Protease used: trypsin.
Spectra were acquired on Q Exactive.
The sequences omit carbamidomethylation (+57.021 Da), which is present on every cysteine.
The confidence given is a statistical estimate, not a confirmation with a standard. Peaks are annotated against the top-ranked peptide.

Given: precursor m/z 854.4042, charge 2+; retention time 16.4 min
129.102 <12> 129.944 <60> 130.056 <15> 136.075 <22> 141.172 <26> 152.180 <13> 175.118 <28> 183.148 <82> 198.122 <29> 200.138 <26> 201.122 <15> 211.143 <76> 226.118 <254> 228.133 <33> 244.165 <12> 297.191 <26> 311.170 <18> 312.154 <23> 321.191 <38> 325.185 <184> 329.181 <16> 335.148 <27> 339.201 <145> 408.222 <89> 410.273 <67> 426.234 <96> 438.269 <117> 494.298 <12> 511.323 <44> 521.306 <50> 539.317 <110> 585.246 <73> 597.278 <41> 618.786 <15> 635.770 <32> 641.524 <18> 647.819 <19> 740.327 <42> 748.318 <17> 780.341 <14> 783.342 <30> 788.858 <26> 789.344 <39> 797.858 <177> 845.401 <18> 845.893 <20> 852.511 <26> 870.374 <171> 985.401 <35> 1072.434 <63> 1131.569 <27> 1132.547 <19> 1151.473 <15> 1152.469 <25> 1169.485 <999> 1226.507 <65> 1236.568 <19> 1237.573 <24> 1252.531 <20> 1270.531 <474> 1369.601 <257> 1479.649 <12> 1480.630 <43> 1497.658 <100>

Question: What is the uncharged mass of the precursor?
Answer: The neutral mass is 1706.794 Da, from (m/z − 1.00728) × 2.

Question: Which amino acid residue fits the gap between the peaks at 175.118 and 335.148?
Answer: The gap amounts to 160.030; the matching residue is cysteine (C) with carbamidomethylation at residue mass 160.031.

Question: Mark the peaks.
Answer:
ion	m/z
y1 +R	175.118
y2 +C	335.148
y4 +YV	597.278
y6 +GE	783.342
y7 +S	870.374
y8 +D	985.401
y9 +S	1072.434
y10 +P	1169.485
y10^2+	585.246
y11 +T	1270.531
y11^2+	635.770
y12 +V	1369.601
y13 +Q	1497.658
y14^2+ +P	797.858
b2 +LP	211.143
b3 +Q	339.201
b4 +V	438.269
b5 +T	539.317
y10-H2O	1151.473
y10-NH3	1152.469
y11-H2O	1252.531
y13-H2O	1479.649
y13-NH3	1480.630
y13-H2O^2+	740.327
y14-H2O^2+	788.858
y14-NH3^2+	789.344
b3-H2O	321.191
b5-H2O	521.306
a2	183.148
a4	410.273
a5	511.323
p-H2O^2+	845.401
p-NH3^2+	845.893
int. PQ-CO	198.122
int. QV-CO	200.138
int. VT	201.122
int. PQ	226.118
int. QV	228.133
int. QVT-H2O	311.170
int. PQV	325.185
int. QVT	329.181
int. PQVT	426.234
imm. Y	136.075

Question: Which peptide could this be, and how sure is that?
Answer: LPQVTPSDSGEYVCR, probability 0.99